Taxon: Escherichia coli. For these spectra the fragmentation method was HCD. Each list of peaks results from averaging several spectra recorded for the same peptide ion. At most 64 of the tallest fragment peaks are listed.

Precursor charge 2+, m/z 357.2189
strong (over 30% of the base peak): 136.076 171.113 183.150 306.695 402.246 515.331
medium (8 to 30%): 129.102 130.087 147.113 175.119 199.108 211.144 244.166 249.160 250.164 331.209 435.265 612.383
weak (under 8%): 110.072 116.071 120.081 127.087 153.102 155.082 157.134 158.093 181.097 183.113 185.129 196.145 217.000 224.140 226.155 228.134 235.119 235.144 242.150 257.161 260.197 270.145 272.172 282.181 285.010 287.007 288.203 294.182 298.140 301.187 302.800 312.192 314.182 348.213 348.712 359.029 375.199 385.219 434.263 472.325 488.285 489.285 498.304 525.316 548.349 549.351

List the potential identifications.
TPLAGVR
Posterior probability: 0.99

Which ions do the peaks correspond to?
175.12 y1
331.21 y3
402.25 y4
515.33 y5
612.38 y6
306.70 y6^2+
199.11 b2
312.19 b3
158.09 y1-17
257.16 y2-17
314.18 y3-17
385.22 y4-17
498.30 y5-17
181.10 b2-18
294.18 b3-18
171.11 a2
348.21 parent-18^2+
157.13 int LA-28
183.15 int PL-28
185.13 int LA
211.14 int PL
228.13 int AGV
242.15 int LAG
282.18 int PLA

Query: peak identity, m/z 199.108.
The m/z 199.108 peak is b2, meaning the first 2 residues (TP), charge 1+.